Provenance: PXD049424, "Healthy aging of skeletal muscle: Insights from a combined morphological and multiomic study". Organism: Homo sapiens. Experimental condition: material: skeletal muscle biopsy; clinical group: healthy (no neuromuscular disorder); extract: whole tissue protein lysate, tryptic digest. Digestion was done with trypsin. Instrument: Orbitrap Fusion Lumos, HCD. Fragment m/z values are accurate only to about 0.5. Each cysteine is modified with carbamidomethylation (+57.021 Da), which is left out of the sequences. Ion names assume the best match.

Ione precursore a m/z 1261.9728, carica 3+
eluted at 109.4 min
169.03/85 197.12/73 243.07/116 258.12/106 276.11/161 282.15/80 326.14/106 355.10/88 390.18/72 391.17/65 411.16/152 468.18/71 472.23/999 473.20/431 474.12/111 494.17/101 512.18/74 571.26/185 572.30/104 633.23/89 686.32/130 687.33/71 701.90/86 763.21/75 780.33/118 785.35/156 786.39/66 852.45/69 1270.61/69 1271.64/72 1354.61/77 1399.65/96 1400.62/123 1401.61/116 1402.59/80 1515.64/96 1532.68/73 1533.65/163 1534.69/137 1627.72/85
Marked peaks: y(2) +EK (276.11), y(4) +PV (472.23), y(5) +V (571.26), y(6) +D (686.32), y(7) +V (785.35), y(11) (1270.61), y(12) +E (1399.65), b(2) +NQ (243.07), b(3) +F (390.18), b(5) +QD (633.23), b(6) +F (780.33), b(13) (1532.68), y(2)-H2O (258.12), b(6)-NH3 (763.21), b(13)-NH3 (1515.64), y(4) isotope (473.20), y(6) isotope (687.33), y(7) isotope (786.39)
What it could be:
1. NQFQDFPEQLTALPALETINLEENEIVDVPVEK via the M+1 peak (moderate, 70%)
2. NQFQDFPEQLTALPALETINLEEN(+0.98)EIVDVPVEK (very weak, 15%)
3. something else (very weak, 15%)
Source protein: Leucine-rich repeat-containing protein 20 (LRRC20, Q8TCA0)
Organism: Homo sapiens